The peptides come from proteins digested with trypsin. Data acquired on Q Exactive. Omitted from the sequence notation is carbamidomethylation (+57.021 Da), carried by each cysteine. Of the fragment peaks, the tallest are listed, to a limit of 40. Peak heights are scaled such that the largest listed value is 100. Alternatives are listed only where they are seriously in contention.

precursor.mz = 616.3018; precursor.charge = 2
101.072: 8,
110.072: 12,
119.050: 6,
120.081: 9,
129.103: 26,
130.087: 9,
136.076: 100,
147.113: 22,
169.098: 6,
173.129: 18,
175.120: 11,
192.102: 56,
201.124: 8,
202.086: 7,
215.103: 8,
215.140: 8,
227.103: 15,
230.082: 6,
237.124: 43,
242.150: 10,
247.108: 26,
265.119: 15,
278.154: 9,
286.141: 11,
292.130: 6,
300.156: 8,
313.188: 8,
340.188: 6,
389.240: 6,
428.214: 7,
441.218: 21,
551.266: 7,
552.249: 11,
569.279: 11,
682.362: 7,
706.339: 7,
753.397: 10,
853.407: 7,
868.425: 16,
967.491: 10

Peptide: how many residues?
10 residues long.

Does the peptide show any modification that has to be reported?
No, none to report.

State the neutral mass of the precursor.
1230.589 Da [(m/z − 1.00728) × 2].

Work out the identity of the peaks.
147.113 is y1 +K; 278.154 is y2 +M; 441.218 is y3 +Y; 569.279 is y4 +Q; 682.362 is y5 +I; 753.397 is y6 +A; 868.425 is y7 +D; 967.491 is y8 +V; 265.119 is b2 +YT; 129.103 is y1-H2O; 130.087 is y1-NH3; 551.266 is y4-H2O; 552.249 is y4-NH3; 247.108 is b2-H2O; 237.124 is a2; 173.129 is int TV-CO; 201.124 is int TV; 215.103 is int VD; 242.150 is int IQ; 286.141 is int VDA; 292.130 is int QY; 300.156 is int DAI; 313.188 is int AIQ; 428.214 is int DAIQ; 101.072 is immonium Q; 136.076 is immonium Y

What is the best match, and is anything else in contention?
YTVDAIQYMK 99%

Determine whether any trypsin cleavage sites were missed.
No missed cleavages.

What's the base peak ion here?
It is immonium Y at m/z 136.076: the immonium ion of tyrosine.

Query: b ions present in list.
b2.

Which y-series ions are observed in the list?
y1, y2, y3, y4, y5, y6, y7 and y8.